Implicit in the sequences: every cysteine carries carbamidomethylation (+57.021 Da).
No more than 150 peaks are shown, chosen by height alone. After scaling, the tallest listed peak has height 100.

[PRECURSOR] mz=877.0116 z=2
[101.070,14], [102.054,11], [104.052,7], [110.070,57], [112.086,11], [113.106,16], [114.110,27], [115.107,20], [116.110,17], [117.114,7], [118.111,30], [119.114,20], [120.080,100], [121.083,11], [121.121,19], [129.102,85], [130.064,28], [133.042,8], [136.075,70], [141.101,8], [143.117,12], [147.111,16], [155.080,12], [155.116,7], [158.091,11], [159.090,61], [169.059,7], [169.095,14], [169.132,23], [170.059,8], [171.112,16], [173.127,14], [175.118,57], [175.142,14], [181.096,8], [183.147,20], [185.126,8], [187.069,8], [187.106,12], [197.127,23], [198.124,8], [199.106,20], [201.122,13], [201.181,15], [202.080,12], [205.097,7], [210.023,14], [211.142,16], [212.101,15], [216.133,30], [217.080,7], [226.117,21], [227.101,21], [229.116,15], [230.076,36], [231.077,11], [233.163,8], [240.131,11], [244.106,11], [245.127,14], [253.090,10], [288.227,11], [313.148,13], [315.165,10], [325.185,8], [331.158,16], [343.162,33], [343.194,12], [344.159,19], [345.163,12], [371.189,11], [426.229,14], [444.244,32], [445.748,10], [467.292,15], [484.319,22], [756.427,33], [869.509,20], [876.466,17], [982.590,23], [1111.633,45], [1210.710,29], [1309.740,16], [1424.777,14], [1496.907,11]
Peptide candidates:
1) ISKDVVELIGNTPLVR (99%)
PTMs: none; Molecular formula: C78H137N21O24; Monoisotopic mass: 1752.0145 Da; Bond coverage: 10 of 15; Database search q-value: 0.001; Order not shown by the fragments: I1-S2, G10-T12, P13-V15
Annotated peaks: y1+ at 175.118 | y4+ at 484.319 | y7+ at 756.427 | y8+ at 869.509 | y9+ at 982.590 | y10+ at 1111.633 | y11+ at 1210.710 | y13+ at 1424.777 | b2+ at 201.122 | b4+ at 444.244 | y1-NH3+ at 158.091 | y4-NH3+ at 467.292 | b4-H2O+ at 426.229 | a2+ at 173.127 | internal NTP at 313.148 | internal SKD at 331.158 | internal KDV at 343.194 | immonium E at 102.054 | immonium R-NH3 at 112.086

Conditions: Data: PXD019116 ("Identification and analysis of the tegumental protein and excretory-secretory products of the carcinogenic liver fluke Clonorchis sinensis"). The study's record names Rattus norvegicus and Clonorchis sinensis. Conditions of this sample: time: adult stage. Peptides were generated by digestion with trypsin. The measurements were made on LTQ Orbitrap Elite.